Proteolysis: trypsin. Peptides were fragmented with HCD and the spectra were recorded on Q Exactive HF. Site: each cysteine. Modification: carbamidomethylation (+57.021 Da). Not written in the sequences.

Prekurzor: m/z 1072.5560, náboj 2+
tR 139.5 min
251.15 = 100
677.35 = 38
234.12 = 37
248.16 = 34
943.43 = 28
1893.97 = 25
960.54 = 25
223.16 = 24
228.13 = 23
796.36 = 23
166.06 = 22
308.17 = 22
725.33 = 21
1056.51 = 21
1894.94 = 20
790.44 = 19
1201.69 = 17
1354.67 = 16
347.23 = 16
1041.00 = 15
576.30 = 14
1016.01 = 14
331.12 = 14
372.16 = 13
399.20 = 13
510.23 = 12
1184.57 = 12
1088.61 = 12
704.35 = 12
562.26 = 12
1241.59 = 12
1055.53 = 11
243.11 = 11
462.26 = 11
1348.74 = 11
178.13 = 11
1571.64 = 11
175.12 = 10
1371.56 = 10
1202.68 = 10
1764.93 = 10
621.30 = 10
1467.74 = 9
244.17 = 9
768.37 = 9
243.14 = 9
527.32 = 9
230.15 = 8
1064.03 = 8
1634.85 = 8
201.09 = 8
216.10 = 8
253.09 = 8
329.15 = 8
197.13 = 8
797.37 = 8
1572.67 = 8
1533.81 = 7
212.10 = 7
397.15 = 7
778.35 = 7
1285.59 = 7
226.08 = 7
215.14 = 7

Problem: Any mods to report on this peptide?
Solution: No, there is none to report.

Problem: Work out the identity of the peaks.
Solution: int(IT-H2O) = 197.13; int(IT) = 215.14; int(TN) = 216.10; a2 = 223.16; y2-H2O = 230.15; y2 = 248.16; b2 = 251.15; b3 = 308.17; int(NDV) = 329.15; int(DTN) = 331.12; y3 = 347.23; int(HGSD) = 397.15; y4 = 462.26; b5 = 510.23; y5 = 576.30; b12 2+ = 621.30; y6 = 677.35; b7 = 725.33; a8 = 768.37; b8-H2O = 778.35; y7 = 790.44; b8 = 796.36; b9 = 943.43; y9 = 960.54; y19 2+ = 1016.01; b10 = 1056.51; precursor-NH3 2+ = 1064.03; y10 = 1088.61; b11 = 1184.57; y11 = 1201.69; b12 = 1241.59; y12 = 1348.74; b13 = 1354.67; b14 = 1467.74; y14 = 1533.81; y15 = 1634.85; y18 = 1893.97

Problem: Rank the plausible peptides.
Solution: LHGSDTNAFLQGLITNDVTK (99%)